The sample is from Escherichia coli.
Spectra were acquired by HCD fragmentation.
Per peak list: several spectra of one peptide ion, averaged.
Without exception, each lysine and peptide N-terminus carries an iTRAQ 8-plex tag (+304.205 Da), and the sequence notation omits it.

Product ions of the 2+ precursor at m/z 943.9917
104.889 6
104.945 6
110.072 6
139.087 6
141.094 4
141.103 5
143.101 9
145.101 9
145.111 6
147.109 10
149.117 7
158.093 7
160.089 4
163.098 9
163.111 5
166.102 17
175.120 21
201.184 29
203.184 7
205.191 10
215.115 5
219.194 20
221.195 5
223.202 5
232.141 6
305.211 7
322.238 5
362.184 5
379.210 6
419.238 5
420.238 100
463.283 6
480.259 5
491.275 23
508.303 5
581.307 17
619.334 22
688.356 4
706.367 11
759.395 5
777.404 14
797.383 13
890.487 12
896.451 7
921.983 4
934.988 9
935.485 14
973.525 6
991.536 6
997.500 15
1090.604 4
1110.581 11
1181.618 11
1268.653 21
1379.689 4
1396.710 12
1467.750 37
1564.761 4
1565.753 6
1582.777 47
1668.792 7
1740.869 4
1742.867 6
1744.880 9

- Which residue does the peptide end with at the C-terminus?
  Arginine [R].

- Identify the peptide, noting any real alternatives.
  {"DAQSALTVSETTFGR": "99%"}

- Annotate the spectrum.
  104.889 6 none
104.945 6 none
110.072 6 none
139.087 6 none
141.094 4 none
141.103 5 none
143.101 9 none
145.101 9 none
145.111 6 none
147.109 10 none
149.117 7 none
158.093 7 y1-NH3
160.089 4 none
163.098 9 none
163.111 5 none
166.102 17 none
175.120 21 y1
201.184 29 none
203.184 7 none
205.191 10 none
215.115 5 y2-NH3
219.194 20 none
221.195 5 none
223.202 5 none
232.141 6 y2
305.211 7 cleaved tag
322.238 5 none
362.184 5 y3-NH3
379.210 6 y3
419.238 5 none
420.238 100 b1
463.283 6 a2
480.259 5 y4
491.275 23 b2
508.303 5 none
581.307 17 y5
619.334 22 b3
688.356 4 b4-H2O
706.367 11 b4
759.395 5 b5-H2O
777.404 14 b5
797.383 13 y7
890.487 12 b6
896.451 7 y8
921.983 4 none
934.988 9 prec-H2O^2
935.485 14 prec-NH3^2
973.525 6 b7-H2O
991.536 6 b7
997.500 15 y9
1090.604 4 b8
1110.581 11 y10
1181.618 11 y11
1268.653 21 y12
1379.689 4 y13-NH3
1396.710 12 y13
1467.750 37 y14
1564.761 4 none
1565.753 6 none
1582.777 47 none
1668.792 7 none
1740.869 4 none
1742.867 6 none
1744.880 9 none